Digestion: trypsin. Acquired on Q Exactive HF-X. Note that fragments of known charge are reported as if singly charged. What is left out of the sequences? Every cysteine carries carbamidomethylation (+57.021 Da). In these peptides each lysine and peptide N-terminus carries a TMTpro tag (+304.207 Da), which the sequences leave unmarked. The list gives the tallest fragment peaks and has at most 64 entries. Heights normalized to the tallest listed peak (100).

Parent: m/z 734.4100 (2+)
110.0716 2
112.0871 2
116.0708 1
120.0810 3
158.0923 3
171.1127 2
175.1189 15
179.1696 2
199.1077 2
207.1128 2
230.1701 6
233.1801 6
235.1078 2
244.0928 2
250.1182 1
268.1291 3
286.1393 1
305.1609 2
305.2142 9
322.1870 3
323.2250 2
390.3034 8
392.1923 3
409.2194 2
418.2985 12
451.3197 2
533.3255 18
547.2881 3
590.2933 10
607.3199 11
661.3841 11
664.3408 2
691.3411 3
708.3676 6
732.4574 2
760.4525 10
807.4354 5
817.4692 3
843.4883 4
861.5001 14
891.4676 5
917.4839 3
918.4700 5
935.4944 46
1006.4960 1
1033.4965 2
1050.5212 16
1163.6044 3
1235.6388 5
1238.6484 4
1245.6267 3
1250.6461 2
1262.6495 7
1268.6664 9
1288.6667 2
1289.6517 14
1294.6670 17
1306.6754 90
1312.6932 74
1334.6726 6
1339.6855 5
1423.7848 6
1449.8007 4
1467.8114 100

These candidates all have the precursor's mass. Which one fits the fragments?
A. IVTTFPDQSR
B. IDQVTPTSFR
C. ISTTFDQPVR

Candidate B, IDQVTPTSFR.

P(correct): 99%
Peak annotations:
1467.8114 → p+
935.4944 → y8+
533.3255 → b2+
1050.5212 → y9+
175.1189 → y1+
861.5001 → b5+
418.2985 → b1+
661.3841 → b3+
607.3199 → y5+
760.4525 → b4+
590.2933 → y5-NH3+
305.2142 → intact tag
390.3034 → a1+
708.3676 → y6+
918.4700 → y8-NH3+
807.4354 → y7+
843.4883 → b5-H2O+
158.0923 → y1-NH3+
268.1291 → internal PTS-H2O
917.4839 → y8-H2O+
691.3411 → y6-NH3+
322.1870 → y2+
120.0810 → Imm-F
392.1923 → y3-NH3+
732.4574 → a4+
305.1609 → y2-NH3+
409.2194 → y3+
1033.4965 → y9-NH3+
112.0871 → Imm-R-NH3
286.1393 → internal PTS